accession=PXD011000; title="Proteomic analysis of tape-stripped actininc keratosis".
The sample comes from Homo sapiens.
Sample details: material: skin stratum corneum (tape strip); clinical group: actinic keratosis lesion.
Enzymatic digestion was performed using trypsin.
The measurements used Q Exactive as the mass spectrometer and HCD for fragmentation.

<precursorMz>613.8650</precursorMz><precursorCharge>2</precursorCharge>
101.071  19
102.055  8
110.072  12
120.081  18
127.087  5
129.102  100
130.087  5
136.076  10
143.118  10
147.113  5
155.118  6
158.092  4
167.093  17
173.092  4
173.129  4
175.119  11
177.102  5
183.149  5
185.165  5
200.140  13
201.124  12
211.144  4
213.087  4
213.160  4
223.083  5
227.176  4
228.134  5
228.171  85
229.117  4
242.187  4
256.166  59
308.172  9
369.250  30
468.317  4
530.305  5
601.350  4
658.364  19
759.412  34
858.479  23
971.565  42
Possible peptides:
1. [+57.0215]-VVLVTGAGAGLGR [0.65]
2. none of these [0.35]
Peak labels:
- 175.119: y1
- 530.305: y6
- 658.364: y8
- 759.412: y9
- 858.479: y10
- 971.565: y11
- 256.166: b2
- 369.250: b3
- 468.317: b4
- 158.092: y1-NH3
- 129.102: a1
- 228.171: a2
- 173.129: VT-CO internal
- 185.165: VL-CO internal
- 201.124: VT internal
- 213.160: VL internal
- 228.134: GLG internal